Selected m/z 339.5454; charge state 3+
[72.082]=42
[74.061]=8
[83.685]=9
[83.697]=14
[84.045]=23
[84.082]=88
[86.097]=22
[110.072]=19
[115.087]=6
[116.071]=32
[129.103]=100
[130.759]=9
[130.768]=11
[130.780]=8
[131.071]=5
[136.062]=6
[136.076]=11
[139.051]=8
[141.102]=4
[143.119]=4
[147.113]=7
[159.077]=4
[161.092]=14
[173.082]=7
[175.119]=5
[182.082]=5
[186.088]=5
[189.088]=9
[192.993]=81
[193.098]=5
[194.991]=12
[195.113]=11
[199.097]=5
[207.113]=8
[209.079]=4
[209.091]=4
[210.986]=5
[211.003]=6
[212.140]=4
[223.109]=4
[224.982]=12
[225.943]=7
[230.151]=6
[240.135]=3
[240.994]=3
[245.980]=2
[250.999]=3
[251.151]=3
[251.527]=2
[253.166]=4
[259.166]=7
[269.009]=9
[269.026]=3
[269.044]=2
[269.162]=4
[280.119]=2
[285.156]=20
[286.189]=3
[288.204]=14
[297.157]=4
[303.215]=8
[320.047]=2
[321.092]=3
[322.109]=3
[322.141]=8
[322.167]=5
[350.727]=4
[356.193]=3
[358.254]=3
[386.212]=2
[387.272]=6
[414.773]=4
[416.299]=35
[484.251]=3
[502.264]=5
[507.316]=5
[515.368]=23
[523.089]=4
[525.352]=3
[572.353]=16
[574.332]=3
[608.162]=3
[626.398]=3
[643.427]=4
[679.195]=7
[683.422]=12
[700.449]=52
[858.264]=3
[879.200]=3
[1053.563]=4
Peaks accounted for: y1 147.113, y1 2+ 74.061, y2 303.215, y3 416.299, y4 515.368, y5 643.427, y6 700.449, y6 2+ 350.727, y7 2+ 414.773, b2 189.088, b5 502.264, y1-H2O 129.103, y2-NH3 286.189, y5-NH3 626.398, y6-NH3 683.422, b4-H2O 356.193, b5-H2O 484.251, a2 161.092, internal-GQV 285.156, imm(V) 72.082, imm(Q-NH3) 84.045, imm(K-NH3) 84.082, imm(L/I) 86.097
Putative peptide: STKGQVLRK (confidence 0.99)
Elemental formula: C43H81N15O13 | Matched intensity: 50% | Cleavages seen: 7 of 8 | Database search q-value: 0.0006 | Source protein: MKI67 FHA domain-interacting nucleolar phosphoprotein (NIFK, Q9BYG3) | Position in protein: 204-212 | Taxon: Homo sapiens | Precursor neutral mass: 1015.614 Da | Order not shown by the fragments: S1-T2

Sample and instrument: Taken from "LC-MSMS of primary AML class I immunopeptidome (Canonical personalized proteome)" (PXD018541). The analysed material came from Homo sapiens. Experimental condition: material: leukemic blasts; clinical group: acute myeloid leukemia; extract: MHC class I peptides. Digestion enzyme: none used. Mass spectrometer used: Q Exactive HF.